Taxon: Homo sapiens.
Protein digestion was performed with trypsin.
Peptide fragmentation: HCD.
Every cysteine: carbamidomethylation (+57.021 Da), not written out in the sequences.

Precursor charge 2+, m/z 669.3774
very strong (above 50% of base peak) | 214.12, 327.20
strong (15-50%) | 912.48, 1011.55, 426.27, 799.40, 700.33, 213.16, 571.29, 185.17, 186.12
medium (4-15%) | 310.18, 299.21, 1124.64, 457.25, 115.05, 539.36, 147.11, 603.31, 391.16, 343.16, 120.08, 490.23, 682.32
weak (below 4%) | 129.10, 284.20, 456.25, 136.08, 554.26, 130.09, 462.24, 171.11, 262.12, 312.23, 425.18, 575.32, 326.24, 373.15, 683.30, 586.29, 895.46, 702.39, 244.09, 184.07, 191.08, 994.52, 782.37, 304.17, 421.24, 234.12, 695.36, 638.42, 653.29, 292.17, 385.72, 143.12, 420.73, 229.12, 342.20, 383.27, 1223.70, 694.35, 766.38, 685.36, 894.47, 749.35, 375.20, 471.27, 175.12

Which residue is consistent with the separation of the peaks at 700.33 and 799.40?
For a gap of 99.07, the match is valine (V), with residue mass 99.07.

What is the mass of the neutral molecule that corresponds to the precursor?
Using (m/z − 1.00728) × 2, the mass is 1336.740 Da.

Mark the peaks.
147.11: y1 +K
310.18: y2 +Y
457.25: y3 +F
571.29: y4 +N
700.33: y5 +E
799.40: y6 +V
912.48: y7 +L
1011.55: y8 +V
1124.64: y9 +I
1223.70: y10 +V
115.05: b1 +[Carbamyl]-A
214.12: b2 +V
327.20: b3 +I
426.27: b4 +V
539.36: b5 +L
638.42: b6 +V
129.10: y1-H2O
130.09: y1-NH3
292.17: y2-H2O
554.26: y4-NH3
682.32: y5-H2O
683.30: y5-NH3
782.37: y6-NH3
894.47: y7-H2O
895.46: y7-NH3
994.52: y8-NH3
186.12: a2
299.21: a3
185.17: int VI-CO
213.16: int VI
229.12: int VE
234.12: int NF-CO
244.09: int EN
262.12: int NF
312.23: int VIV
326.24: int IVL
342.20: int LVE
343.16: int VEN
373.15: int ENF-H2O
391.16: int ENF
425.18: int NFY
456.25: int LVEN
490.23: int VENF
120.08: F immonium
136.08: Y immonium

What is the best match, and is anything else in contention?
[Carbamyl]-AVIVLVENFYK
Match probability: 99%
Alternatives: nothing close

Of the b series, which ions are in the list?
b1, b2, b3, b4, b5 and b6.

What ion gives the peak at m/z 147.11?
Peak m/z 147.11 -> y1: the last residue (K), charge 1+.